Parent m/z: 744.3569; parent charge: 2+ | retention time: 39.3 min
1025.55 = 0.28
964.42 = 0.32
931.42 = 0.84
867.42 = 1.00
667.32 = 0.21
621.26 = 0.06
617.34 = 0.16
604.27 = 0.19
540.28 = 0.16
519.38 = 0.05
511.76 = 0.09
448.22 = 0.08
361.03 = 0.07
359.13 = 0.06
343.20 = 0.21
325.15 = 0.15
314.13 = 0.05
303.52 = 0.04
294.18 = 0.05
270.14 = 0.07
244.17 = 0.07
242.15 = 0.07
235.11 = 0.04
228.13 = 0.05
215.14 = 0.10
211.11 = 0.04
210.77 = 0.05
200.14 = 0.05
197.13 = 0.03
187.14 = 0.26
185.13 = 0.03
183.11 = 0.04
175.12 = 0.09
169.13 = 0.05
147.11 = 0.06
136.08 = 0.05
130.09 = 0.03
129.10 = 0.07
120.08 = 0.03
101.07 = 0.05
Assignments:
  147.11 y1 +K
  294.18 y2 +F
  604.27 y4 +YM(ox)
  931.42 y7 +PTE
  215.14 b2 +TI
  343.20 b3 +Q
  129.10 y1-18
  130.09 y1-17
  540.28 y4-64
  197.13 b2-18
  867.42 b8-17
  187.14 a2
  200.14 internal QV-28
  228.13 internal QV
  242.15 internal IQ
  314.13 internal DPT
  101.07 Imm-Q
  120.08 Imm-F
  136.08 Imm-Y
Sequence: TIQVDPTEYM(ox)FK
Certainty: very high, 99%
PTMs: oxidation on M10
Calculated mass: 1486.7014 Da
Precursor error: -1.4 ppm
Backbone bonds with an ion: 6 of 11
Protein match: Coatomer subunit alpha (CHLRE_13g565850v5, A0A2K3CZA0)
Residues: 592-603

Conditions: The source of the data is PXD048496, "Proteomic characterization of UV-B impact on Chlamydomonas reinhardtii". Sampled organism(s): Chlamydomonas reinhardtii. Recorded for this sample: material: cells, membrane-enriched pellet; treatment: control (UV-B blocked); time: 16 h; medium: High Salt Medium. The digest was prepared with trypsin. The peptides were measured on Q Exactive HF.